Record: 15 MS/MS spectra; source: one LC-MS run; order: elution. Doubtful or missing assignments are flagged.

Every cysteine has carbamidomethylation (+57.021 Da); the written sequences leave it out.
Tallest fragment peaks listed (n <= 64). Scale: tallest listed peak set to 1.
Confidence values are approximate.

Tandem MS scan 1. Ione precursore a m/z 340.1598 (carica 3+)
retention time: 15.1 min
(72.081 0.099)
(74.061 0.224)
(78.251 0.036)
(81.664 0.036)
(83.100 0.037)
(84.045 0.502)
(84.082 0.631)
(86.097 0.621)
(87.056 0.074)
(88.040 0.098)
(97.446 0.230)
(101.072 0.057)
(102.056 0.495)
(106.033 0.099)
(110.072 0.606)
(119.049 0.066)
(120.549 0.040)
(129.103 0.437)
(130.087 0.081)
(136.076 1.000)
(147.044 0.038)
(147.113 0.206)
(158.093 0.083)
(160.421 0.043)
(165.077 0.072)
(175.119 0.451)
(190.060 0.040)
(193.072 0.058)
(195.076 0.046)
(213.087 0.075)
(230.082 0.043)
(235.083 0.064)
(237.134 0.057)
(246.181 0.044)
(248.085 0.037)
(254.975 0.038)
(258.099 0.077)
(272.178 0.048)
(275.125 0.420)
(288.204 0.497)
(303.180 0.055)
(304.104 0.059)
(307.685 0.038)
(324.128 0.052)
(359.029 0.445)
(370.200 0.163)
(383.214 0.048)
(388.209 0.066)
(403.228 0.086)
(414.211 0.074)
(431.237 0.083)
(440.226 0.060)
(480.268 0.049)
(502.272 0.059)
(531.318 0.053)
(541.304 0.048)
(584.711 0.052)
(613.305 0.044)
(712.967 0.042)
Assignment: not identified

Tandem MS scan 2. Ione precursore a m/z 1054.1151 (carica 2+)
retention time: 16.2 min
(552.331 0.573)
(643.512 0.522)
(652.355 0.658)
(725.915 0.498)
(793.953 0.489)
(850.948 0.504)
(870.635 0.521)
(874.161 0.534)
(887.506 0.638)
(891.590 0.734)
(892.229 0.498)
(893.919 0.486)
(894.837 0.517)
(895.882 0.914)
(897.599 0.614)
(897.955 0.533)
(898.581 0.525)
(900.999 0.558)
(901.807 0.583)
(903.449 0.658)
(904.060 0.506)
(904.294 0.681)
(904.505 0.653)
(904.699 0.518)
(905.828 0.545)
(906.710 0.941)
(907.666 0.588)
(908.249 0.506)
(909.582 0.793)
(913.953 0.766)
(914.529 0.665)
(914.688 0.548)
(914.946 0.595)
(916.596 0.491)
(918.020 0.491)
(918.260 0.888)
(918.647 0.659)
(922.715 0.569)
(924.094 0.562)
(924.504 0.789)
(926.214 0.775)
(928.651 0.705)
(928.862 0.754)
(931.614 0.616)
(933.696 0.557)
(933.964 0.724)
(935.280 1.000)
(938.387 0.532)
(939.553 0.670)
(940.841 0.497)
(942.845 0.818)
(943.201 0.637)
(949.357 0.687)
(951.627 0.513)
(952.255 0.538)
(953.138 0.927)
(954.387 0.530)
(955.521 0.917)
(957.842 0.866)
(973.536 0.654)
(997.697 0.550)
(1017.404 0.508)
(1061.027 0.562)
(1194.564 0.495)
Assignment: unidentified

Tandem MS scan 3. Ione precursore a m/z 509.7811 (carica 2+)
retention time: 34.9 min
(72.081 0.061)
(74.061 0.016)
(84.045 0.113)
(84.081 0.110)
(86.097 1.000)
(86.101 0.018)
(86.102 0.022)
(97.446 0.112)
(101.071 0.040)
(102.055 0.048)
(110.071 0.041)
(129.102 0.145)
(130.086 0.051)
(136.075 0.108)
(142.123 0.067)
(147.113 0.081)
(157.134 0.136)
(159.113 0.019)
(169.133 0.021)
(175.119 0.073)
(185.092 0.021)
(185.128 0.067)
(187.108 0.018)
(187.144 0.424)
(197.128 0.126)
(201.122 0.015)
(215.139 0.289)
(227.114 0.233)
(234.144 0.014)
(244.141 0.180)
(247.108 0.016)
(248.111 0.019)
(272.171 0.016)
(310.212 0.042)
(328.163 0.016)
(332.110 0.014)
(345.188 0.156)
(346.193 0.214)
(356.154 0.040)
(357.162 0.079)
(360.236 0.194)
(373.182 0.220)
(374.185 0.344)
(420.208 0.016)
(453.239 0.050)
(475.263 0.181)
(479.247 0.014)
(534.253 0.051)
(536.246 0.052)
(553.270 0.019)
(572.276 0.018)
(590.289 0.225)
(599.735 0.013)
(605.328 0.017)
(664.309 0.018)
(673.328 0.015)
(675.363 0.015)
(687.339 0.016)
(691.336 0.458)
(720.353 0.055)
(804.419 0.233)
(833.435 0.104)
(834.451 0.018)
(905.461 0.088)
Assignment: no peptide assigned

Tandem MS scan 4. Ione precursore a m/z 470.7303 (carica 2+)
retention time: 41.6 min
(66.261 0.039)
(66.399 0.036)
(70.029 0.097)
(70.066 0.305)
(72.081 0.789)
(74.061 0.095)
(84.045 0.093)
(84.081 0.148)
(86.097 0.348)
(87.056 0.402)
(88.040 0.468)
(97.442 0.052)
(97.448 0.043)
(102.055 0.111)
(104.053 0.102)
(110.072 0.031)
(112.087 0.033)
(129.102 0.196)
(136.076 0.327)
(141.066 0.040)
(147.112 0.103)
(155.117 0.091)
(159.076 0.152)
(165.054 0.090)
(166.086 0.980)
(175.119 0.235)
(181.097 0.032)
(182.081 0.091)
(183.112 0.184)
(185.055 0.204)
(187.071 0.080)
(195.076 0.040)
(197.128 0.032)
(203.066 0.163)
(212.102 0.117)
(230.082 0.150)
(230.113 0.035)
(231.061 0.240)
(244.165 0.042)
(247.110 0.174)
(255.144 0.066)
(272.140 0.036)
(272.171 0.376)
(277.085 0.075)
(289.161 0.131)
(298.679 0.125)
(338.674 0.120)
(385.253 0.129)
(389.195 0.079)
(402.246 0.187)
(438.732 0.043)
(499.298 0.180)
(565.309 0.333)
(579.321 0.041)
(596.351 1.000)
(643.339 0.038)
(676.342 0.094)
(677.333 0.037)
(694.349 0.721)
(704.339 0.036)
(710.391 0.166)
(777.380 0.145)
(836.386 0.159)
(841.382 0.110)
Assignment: no peptide assigned

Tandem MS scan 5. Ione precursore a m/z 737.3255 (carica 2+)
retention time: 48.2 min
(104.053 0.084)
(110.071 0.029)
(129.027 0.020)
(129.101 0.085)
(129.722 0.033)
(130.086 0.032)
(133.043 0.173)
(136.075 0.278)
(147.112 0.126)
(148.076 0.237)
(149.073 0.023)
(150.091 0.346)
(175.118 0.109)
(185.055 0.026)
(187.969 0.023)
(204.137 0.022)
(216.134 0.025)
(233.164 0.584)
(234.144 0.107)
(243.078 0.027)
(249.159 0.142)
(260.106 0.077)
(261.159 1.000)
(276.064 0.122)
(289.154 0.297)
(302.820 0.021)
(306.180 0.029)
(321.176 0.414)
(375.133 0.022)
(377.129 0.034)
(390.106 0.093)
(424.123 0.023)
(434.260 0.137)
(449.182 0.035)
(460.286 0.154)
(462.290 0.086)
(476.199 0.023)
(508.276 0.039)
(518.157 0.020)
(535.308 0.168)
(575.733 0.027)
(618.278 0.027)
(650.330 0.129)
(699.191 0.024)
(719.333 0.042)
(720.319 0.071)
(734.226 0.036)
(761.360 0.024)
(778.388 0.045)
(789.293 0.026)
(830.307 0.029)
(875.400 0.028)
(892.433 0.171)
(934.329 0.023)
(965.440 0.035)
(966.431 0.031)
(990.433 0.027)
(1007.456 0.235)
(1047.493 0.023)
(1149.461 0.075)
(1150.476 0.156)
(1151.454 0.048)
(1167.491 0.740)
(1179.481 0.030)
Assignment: unidentified

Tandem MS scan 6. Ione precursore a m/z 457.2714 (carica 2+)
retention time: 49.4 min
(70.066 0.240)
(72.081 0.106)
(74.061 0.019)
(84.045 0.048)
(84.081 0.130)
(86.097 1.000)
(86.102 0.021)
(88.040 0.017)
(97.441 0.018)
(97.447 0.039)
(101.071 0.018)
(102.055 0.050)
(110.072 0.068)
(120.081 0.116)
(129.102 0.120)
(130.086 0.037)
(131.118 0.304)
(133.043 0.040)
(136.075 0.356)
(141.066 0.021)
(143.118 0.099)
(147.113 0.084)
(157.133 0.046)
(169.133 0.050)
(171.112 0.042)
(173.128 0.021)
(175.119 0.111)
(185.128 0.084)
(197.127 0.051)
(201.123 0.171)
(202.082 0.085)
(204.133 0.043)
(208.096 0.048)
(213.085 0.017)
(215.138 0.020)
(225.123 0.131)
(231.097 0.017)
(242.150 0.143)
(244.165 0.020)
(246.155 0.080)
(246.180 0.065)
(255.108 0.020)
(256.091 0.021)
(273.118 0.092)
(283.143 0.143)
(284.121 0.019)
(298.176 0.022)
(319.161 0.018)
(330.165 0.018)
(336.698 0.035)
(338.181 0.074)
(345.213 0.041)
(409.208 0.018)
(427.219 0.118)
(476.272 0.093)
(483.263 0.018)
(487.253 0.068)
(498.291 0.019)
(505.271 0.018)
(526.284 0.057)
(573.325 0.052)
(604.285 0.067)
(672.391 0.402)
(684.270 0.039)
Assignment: LQPVTEVK (prob. 0.25)
Peak identities: imm. P = 70.066 | imm. V = 72.081 | imm. T = 74.061 | imm. E-H2O = 84.045 | imm. K-NH3 = 84.081 | imm. L/I = 86.097 | imm. Q = 101.071 | imm. E = 102.055 | y1-H2O = 129.102 | y1-NH3 = 130.086 | y1 = 147.113 | internal PV-CO = 169.133 | internal VT-CO = 173.128 | internal PV = 197.127 | internal VT = 201.123 | internal TE-H2O = 213.085 | b2-NH3 = 225.123 | internal TE = 231.097 | b2 = 242.150 | y2 = 246.180 | internal PVT = 298.176 | internal VTE = 330.165 | y6++ = 336.698 | internal PVTE = 427.219 | y4 = 476.272 | internal PVTEV = 526.284 | y6 = 672.391

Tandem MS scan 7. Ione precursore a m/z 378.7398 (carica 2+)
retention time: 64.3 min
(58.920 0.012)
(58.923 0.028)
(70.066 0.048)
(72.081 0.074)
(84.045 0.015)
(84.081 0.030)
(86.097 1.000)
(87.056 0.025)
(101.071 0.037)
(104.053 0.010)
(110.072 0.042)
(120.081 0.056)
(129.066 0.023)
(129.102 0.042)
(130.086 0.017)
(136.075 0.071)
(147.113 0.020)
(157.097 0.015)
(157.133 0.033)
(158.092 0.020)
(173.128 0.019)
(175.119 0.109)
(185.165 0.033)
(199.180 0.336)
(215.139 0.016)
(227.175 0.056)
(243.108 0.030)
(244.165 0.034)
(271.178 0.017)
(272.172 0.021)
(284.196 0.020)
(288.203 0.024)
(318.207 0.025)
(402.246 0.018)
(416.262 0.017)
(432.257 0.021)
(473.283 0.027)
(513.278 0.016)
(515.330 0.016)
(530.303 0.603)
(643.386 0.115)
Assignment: LLGANIR (prob. 0.95)
Theoretical neutral mass: 755.4654 Da
Explained intensity: 78%
Cleavages seen: 6 of 6
Peak identities: imm. L/I = 86.097 | imm. N = 87.056 | internal GA-CO = 101.071 | internal GA = 129.066 | y1-NH3 = 158.092 | y1 = 175.119 | a2 = 199.180 | b2 = 227.175 | internal GAN = 243.108 | y2-NH3 = 271.178 | b3 = 284.196 | y2 = 288.203 | y3 = 402.246 | y4 = 473.283 | y5-NH3 = 513.278 | y5 = 530.303 | y6 = 643.386

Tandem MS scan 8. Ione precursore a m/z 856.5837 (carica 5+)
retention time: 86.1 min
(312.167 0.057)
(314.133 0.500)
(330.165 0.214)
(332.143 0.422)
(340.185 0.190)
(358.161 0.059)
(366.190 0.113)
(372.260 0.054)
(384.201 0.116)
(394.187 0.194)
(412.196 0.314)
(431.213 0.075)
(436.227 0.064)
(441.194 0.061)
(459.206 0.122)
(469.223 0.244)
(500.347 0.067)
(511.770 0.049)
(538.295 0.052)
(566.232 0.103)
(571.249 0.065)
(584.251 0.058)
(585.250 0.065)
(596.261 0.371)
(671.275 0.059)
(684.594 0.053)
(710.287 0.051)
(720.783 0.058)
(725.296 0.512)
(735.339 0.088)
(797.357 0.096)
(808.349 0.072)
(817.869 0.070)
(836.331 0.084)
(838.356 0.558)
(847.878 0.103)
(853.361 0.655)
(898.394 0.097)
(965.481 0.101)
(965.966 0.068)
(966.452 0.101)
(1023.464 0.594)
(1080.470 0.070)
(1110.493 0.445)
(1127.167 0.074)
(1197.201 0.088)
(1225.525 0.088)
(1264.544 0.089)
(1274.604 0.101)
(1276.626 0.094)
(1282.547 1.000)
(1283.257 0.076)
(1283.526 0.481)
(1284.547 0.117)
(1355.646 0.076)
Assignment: not identified

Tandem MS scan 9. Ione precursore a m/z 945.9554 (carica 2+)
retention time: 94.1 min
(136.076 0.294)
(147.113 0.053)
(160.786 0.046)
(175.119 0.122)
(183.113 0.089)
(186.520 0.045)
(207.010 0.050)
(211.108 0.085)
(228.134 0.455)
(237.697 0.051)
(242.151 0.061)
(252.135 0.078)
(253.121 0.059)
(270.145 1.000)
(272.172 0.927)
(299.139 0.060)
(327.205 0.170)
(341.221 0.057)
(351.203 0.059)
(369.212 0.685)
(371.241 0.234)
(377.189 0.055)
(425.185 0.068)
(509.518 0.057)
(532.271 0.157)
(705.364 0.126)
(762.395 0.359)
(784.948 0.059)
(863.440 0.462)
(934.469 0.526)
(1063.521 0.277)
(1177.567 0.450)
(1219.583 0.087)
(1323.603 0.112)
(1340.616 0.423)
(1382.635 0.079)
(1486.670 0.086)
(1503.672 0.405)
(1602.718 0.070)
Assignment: unassigned

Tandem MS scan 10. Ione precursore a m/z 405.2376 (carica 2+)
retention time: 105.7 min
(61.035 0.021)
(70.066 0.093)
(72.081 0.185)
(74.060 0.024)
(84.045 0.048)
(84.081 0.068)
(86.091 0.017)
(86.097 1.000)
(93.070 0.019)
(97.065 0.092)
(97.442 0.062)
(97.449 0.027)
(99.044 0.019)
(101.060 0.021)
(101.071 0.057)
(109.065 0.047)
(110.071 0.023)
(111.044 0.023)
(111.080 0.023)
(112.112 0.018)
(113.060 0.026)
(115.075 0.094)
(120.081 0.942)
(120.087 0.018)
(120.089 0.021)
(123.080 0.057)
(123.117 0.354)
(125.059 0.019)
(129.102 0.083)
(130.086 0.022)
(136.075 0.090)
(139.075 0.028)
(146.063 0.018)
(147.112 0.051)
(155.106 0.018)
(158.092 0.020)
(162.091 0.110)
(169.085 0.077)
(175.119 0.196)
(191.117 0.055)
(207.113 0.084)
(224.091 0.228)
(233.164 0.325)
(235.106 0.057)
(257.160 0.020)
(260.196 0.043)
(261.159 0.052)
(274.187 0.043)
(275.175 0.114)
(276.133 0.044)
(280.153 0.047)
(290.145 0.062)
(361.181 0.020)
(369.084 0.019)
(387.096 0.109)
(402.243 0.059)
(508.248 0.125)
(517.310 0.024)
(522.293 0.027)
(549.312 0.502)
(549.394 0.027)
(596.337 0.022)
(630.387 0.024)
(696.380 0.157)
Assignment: no peptide assigned

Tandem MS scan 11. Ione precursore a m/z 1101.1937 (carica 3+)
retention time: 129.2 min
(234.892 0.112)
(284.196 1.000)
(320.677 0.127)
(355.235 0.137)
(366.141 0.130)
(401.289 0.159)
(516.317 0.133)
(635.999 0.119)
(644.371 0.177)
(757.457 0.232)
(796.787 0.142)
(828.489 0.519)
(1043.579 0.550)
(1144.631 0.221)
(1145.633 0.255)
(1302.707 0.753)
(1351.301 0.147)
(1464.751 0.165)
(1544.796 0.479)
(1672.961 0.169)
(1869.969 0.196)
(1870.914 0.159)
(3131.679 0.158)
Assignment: unassigned

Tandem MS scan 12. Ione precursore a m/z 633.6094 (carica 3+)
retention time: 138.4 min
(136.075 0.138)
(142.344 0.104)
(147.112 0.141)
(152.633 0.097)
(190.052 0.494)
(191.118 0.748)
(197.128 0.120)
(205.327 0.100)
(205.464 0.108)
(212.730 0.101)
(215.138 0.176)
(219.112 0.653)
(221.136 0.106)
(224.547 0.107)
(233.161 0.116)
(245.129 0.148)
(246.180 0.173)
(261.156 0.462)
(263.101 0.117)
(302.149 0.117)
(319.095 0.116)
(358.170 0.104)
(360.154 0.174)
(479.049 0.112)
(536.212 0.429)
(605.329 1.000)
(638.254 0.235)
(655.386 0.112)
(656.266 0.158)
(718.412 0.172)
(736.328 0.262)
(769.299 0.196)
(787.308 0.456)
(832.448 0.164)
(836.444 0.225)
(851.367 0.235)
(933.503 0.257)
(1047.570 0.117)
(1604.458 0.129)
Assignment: not identified

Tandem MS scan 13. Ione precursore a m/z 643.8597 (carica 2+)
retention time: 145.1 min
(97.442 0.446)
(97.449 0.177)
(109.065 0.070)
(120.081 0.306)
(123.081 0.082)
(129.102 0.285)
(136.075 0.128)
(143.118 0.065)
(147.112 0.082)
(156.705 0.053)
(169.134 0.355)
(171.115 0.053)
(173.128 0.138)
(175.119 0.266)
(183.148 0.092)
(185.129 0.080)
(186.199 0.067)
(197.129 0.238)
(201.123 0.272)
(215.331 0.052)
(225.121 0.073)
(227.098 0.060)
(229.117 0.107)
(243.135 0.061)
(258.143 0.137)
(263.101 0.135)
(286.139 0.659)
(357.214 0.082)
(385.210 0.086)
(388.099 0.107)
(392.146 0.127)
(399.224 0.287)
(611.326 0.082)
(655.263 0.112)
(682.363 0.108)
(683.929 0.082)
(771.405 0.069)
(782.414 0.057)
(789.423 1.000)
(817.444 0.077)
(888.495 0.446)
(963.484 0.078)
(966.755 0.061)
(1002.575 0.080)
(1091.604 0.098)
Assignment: DGLIVPIFQER (prob. 0.70)
Peak identities: imm. F = 120.081 | internal VP-CO = 169.134 | y1 = 175.119 | internal VP = 197.129 | a3 = 258.143 | b3 = 286.139 | b4 = 399.224 | y6 = 789.423 | y7 = 888.495

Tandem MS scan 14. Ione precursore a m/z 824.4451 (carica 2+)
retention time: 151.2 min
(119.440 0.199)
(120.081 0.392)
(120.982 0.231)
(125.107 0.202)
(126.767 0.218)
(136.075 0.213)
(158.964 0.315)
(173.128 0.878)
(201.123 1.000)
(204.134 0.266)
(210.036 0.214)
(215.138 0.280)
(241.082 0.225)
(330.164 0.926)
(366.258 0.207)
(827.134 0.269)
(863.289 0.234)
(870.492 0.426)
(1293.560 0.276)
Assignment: SLEVTFTPVIEDIGK (prob. 0.75)
Peak identities: imm. F = 120.081 | a2 = 173.128 | b2 = 201.123 | y2 = 204.134 | b3 = 330.164 | y8 = 870.492

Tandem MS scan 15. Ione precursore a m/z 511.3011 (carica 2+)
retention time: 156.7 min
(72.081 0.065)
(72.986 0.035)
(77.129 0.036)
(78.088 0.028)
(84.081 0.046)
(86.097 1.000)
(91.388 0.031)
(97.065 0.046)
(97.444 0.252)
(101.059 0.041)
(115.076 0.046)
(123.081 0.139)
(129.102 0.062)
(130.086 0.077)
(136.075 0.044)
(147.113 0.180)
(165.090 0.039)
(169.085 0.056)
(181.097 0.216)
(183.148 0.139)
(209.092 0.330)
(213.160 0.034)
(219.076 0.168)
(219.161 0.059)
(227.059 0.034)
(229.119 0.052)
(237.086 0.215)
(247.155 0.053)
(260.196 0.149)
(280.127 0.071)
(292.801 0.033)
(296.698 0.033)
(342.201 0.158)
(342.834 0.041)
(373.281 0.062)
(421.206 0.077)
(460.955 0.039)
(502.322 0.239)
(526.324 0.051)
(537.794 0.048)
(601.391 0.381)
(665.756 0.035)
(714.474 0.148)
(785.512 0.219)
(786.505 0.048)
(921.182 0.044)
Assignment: EYKEVILK (prob. 0.45)
Peak identities: imm. V = 72.081 | imm. K-NH3 = 84.081 | imm. L/I = 86.097 | y1-H2O = 129.102 | y1-NH3 = 130.086 | imm. Y = 136.075 | y1 = 147.113 | y2 = 260.196 | internal EVI = 342.201 | y3 = 373.281 | b3 = 421.206 | y5 = 601.391

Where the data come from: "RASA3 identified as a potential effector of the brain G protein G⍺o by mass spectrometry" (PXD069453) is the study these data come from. Sample source (organism): Mus musculus. Recorded for this sample: material: whole brain lysate immunoprecipitate; treatment: anti-Gαo IP, GDP; dose: 100 µM nucleotide; extract: gel plug in-gel tryptic digest. The proteins were cleaved with trypsin. Fragmentation was carried out by HCD, with Q Exactive Plus as the instrument.